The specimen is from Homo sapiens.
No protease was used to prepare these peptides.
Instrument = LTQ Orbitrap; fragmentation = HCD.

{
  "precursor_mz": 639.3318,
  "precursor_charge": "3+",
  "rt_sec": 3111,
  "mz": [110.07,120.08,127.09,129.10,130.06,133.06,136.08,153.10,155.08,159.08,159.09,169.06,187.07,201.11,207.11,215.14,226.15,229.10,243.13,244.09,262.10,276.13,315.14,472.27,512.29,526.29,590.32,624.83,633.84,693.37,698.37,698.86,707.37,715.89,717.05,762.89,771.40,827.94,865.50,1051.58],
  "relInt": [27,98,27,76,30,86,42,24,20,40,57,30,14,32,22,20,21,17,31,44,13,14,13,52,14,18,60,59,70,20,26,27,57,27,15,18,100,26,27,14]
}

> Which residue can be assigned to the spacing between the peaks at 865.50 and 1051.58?
With a residue mass of 186.08, tryptophan (W) matches the gap of 186.08.

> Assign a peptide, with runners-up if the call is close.
1) PKGNRIAQWQSFQLEGG (almost certain, 99%)

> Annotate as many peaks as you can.
- b13++, 771.40
- imm F, 120.08
- y2+, 133.06
- b11++, 633.84
- b10++, 590.32
- b11-H2O++, 624.83
- b12++, 707.37
- imm W, 159.09
- y3-H2O+, 244.09
- int EG-CO, 159.08
- int LE, 243.13
- int EG-H2O, 169.06
- b12-H2O++ iso1, 698.86
- b8+, 865.50
- b12-H2O++, 698.37
- b14++, 827.94
- b2+, 226.15
- int LE-CO, 215.14
- b13-NH3++, 762.89
- b9++, 526.29
- int FQ, 276.13
- b9+, 1051.58
- int EG, 187.07
- y3+, 262.10
- int QW, 315.14

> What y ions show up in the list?
y2 and y3.

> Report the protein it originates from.
Alpha-2-macroglobulin (A2M, P01023), residues 170 to 186.

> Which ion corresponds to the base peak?
Peak at m/z 771.40, assigned b13++: the first 13 residues (PKGNRIAQWQSFQ), charge 2+.